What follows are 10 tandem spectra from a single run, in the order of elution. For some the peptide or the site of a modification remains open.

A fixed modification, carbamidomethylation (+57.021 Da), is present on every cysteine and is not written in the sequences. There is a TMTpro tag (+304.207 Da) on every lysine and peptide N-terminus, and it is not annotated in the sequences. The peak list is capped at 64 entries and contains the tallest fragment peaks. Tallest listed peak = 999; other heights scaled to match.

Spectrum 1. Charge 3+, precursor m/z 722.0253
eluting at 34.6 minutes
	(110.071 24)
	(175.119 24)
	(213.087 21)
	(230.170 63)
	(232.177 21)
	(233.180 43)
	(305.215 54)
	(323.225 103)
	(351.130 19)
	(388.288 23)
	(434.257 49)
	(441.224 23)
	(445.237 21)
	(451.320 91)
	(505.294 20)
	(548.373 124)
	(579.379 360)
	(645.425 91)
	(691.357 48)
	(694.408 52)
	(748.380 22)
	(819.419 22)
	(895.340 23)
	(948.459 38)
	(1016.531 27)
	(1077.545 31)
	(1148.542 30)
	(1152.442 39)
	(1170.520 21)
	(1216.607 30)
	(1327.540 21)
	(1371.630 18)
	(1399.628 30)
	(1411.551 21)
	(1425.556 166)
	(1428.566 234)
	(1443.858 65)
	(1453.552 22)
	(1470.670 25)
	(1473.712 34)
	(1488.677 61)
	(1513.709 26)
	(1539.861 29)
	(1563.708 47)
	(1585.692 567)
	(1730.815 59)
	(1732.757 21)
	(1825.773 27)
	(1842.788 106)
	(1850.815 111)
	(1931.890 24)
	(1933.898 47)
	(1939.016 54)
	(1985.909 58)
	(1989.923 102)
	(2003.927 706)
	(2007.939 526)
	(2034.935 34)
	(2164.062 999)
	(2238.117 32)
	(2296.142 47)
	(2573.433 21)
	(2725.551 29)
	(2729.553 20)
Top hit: no peptide assigned

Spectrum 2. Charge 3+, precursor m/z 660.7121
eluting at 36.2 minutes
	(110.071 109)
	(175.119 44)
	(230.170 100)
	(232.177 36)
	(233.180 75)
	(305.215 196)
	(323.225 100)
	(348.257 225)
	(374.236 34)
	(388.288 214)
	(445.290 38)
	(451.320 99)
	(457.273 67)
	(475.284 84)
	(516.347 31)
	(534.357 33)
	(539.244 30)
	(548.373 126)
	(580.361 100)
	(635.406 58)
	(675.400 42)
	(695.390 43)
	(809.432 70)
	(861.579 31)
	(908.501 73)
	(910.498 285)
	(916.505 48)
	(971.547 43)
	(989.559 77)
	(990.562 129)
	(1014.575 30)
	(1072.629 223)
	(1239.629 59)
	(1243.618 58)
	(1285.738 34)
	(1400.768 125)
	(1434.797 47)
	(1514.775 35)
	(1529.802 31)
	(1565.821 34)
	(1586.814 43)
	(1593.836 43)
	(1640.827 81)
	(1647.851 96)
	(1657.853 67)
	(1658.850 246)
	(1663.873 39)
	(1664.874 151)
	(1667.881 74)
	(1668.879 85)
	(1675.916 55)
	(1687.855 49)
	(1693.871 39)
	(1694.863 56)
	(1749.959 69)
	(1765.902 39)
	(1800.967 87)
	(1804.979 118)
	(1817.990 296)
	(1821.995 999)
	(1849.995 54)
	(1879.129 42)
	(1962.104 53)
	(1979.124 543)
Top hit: unidentified

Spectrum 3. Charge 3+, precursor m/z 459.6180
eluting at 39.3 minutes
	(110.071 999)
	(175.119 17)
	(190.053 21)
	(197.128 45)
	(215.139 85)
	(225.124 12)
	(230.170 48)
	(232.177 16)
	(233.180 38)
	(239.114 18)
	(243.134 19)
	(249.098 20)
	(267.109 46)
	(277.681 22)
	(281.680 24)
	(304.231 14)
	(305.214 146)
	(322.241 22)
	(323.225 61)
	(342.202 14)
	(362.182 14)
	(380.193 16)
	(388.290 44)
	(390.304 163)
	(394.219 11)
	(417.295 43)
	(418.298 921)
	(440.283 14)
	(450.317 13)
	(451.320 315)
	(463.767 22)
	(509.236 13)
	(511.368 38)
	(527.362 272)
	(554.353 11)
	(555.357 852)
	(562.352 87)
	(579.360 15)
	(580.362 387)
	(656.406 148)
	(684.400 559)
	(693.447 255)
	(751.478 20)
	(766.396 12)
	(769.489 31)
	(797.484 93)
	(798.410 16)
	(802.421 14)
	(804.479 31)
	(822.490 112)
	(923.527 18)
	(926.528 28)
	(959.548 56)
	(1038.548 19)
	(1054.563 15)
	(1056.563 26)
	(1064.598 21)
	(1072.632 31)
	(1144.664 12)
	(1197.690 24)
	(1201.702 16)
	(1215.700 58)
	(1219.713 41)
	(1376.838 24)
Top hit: no reliable match

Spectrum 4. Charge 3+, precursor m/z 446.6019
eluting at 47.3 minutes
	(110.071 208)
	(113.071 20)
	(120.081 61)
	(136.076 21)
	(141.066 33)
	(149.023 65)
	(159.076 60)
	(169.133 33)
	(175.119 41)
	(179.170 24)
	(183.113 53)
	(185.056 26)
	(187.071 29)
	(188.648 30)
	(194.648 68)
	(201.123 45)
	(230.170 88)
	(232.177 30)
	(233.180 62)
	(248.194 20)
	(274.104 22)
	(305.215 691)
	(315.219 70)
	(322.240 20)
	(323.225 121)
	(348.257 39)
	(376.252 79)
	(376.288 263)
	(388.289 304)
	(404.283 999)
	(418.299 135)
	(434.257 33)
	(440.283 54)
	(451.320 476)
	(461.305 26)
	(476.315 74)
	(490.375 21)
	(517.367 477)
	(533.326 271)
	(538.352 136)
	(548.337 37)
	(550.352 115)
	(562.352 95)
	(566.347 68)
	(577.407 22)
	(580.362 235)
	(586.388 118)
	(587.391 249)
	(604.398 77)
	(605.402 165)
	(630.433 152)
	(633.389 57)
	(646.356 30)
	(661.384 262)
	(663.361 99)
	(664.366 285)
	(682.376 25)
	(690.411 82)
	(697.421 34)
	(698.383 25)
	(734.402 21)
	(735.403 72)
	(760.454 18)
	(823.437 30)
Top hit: none found

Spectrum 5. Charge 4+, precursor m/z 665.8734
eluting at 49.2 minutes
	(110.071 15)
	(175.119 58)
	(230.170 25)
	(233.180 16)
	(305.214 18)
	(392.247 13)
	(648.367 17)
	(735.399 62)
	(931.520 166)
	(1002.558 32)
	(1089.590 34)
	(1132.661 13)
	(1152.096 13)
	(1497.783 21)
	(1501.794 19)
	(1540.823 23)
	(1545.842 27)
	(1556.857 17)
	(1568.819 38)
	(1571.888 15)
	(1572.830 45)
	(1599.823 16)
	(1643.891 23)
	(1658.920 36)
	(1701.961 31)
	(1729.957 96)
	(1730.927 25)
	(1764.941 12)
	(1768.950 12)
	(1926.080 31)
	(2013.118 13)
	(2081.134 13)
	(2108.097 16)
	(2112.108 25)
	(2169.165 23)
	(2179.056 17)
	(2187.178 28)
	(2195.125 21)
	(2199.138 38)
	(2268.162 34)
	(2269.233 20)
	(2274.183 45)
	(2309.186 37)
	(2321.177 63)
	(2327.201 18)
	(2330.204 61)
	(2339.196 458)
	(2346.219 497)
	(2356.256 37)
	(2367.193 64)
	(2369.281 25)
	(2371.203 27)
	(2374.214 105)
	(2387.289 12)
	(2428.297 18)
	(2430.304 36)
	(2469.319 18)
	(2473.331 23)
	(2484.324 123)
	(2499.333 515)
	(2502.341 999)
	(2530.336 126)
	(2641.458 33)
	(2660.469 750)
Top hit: not identified

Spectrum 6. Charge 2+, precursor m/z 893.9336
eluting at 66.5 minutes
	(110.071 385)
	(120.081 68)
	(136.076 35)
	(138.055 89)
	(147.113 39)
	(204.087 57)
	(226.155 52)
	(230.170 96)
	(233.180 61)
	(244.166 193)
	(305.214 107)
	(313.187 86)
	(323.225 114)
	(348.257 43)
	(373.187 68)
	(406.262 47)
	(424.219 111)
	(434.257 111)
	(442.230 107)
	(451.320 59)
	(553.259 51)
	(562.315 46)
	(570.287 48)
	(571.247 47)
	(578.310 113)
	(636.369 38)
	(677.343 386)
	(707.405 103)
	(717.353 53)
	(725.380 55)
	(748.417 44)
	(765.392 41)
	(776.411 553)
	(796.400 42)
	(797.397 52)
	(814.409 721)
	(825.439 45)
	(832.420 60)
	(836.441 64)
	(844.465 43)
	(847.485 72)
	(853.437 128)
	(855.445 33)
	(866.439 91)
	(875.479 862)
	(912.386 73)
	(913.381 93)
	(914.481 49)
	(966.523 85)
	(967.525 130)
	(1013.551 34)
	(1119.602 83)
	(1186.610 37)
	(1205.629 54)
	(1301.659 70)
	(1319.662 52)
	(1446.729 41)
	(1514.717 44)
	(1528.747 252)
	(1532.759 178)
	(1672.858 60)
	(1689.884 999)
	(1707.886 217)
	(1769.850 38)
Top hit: unassigned

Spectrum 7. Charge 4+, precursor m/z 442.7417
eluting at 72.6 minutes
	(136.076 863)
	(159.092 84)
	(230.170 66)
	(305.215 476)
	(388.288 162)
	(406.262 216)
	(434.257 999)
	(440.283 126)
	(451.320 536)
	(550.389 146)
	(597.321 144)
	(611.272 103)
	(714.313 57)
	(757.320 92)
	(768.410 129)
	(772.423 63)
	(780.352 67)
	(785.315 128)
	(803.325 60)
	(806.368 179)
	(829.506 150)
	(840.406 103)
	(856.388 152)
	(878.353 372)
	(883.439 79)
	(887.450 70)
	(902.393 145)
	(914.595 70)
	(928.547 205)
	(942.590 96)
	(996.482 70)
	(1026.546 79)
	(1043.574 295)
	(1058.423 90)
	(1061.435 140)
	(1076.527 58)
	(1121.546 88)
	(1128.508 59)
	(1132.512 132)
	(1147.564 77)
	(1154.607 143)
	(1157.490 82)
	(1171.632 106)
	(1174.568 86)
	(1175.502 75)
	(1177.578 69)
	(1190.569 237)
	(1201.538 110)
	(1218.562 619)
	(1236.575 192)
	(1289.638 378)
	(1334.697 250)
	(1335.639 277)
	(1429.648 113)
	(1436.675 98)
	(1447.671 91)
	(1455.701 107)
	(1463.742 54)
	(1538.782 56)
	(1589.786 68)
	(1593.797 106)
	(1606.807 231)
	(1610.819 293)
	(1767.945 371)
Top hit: not identified

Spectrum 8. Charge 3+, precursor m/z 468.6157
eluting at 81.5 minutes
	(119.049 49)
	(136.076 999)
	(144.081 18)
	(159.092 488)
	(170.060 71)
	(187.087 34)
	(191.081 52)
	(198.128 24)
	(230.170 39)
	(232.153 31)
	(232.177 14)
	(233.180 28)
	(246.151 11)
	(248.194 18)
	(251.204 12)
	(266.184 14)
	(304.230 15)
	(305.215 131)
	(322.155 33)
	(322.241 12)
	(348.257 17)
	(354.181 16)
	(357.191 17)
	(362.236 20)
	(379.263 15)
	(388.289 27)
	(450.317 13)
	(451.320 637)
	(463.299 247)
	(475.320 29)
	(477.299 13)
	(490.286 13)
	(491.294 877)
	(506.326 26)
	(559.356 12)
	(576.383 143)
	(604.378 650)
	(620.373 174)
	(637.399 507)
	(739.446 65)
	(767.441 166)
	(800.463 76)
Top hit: no peptide assigned

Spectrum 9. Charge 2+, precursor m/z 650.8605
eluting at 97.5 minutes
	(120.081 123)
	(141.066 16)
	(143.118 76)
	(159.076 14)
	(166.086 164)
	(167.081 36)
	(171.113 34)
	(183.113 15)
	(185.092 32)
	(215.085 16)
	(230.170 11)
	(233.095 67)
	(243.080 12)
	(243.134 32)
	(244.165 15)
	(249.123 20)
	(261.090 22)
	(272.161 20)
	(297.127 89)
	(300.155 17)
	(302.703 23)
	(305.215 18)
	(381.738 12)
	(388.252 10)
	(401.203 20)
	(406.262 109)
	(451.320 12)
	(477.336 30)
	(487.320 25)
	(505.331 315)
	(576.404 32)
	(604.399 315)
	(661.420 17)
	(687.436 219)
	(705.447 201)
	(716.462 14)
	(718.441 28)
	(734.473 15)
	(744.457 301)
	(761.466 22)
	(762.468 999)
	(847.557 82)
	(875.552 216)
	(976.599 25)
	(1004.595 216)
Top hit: unassigned

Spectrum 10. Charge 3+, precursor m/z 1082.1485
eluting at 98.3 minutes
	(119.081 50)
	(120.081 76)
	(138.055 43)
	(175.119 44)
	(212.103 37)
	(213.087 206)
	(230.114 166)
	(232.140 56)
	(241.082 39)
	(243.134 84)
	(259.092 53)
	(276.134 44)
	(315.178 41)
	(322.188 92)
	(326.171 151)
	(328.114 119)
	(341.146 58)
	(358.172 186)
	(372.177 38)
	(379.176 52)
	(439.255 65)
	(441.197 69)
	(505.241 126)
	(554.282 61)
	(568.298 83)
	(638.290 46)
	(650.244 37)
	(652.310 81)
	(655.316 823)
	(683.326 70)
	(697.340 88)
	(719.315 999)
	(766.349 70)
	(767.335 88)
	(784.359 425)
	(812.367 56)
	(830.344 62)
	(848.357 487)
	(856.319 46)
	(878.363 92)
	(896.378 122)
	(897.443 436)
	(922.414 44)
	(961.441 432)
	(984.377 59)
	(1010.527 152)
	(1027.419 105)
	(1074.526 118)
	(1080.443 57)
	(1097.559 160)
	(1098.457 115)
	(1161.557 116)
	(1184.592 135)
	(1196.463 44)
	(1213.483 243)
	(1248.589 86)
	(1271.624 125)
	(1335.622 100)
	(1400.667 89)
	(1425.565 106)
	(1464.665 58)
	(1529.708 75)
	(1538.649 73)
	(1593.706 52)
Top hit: unassigned

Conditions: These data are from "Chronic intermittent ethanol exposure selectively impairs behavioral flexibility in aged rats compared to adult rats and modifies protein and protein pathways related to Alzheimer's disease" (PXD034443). The sample originates from Rattus norvegicus. Experimental condition: material: hippocampus; time: aged (70 weeks old at start); tmt mix: ethanol gavage and water gavage rats; fraction: 3. The digesting enzyme was trypsin. The mass spectrometer used for acquisition was Q Exactive HF.